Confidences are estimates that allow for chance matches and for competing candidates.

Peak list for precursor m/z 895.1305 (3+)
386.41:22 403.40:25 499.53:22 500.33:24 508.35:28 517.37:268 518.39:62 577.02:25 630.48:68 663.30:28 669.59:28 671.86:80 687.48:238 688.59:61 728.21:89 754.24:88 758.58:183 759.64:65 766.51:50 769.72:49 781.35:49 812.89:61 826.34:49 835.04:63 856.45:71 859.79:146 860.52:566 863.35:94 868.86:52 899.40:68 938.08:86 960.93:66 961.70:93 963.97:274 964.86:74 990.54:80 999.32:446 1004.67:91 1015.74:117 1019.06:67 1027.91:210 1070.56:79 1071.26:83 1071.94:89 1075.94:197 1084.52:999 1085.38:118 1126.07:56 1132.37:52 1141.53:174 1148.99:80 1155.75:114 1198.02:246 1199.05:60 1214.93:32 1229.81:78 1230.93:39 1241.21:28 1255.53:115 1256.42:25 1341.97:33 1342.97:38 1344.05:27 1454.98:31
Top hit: (cam)-RVEESVVNQGWITLQEAGINLDR
Match confidence: unlikely, 30%
Alternatives: RVEE(cam)SVVNQGWITLQEAGINLDR (unlikely, 20%); RVE(cam)ESVVNQGWITLQEAGINLDR (unlikely, 20%)
Too few site-determining ions to place the modification firmly.
Assigned peaks under the best match: y3-NH3+ at 386.41, y3+ at 403.40, y4+ at 517.37, y4+ isotope at 518.39, y5+ at 630.48, y6-H2O+ at 669.59, y6+ at 687.48, y6+ isotope at 688.59, b12++ at 728.21, y7+ at 758.58, y7+ isotope at 759.64, b14++ at 835.04, b7+ at 856.45, b16++ or y17++ at 963.97, b17++ at 999.32, y18-H2O++ at 1004.67, y9+ at 1015.74, b18++ at 1027.91, b19++ at 1084.52, b20++ at 1141.53, b10+ at 1155.75, b21++ at 1198.02, y11+ at 1229.81, y11+ isotope at 1230.93, b22++ at 1255.53, y12+ at 1342.97, y12+ isotope at 1344.05, b12+ at 1454.98

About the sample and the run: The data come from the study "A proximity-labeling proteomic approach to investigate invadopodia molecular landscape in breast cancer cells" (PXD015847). Organism: Homo sapiens. Sample details: strain: MDA-MB-231; material: cells; extract: avidin pulldown of biotinylated proteins. Enzyme: trypsin. Instrument: LTQ Orbitrap Velos. Fragment tolerance: 0.5 m/z.